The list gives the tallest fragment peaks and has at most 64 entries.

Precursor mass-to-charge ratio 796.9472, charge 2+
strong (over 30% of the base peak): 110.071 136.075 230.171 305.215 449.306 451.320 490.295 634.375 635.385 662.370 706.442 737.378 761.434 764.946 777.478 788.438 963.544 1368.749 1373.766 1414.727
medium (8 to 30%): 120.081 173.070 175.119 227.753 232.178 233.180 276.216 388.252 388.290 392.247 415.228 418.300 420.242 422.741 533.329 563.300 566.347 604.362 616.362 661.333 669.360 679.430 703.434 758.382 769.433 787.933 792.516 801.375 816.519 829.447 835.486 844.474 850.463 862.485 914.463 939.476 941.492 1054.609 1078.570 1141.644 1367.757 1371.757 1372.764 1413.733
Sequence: [TMTpro]-M[Oxidation]SFDIIDK[TMTpro]
Chance of being right: 0.99
Next best: nothing close
PTMs: a TMTpro tag on the N-terminus, oxidation on M1 and a TMTpro tag on K8
Molecular formula: C59[13C]14H119N11[15N]4O21S
Mass error: +1.4 ppm
Explained intensity: 34%
Cleavages seen: 6 of 7
Protein: SURP and G-patch domain-containing protein 2 (SUGP2, Q8IX01)
Position in protein: 314-321
Taxon: Homo sapiens
Observed mass: 1591.880 Da
Residues the ladder does not order: F3-D4
Fragment annotation:
y1	451.320
y2	566.347
y3	679.430
y4	792.516
y6	1054.609
y7	1141.644
b4	801.375
b5	914.463
y4-NH3^2+	388.252
b4-CH4SO	737.378
b5-CH4SO	850.463
b6-CH4SO	963.544
b7-CH4SO	1078.570
prec-CH4SO^2+	764.946
prec-NH3^2+	788.438
imm F	120.081
tag ion	305.215

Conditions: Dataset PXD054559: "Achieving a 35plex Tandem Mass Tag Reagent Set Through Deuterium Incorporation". Organism(s): Homo sapiens. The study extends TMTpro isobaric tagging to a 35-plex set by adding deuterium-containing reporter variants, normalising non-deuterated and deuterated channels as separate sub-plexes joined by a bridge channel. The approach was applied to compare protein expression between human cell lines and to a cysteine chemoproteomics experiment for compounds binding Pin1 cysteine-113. Sample details: material: cells. The peptides result from digestion with trypsin. The fragmentation method was HCD.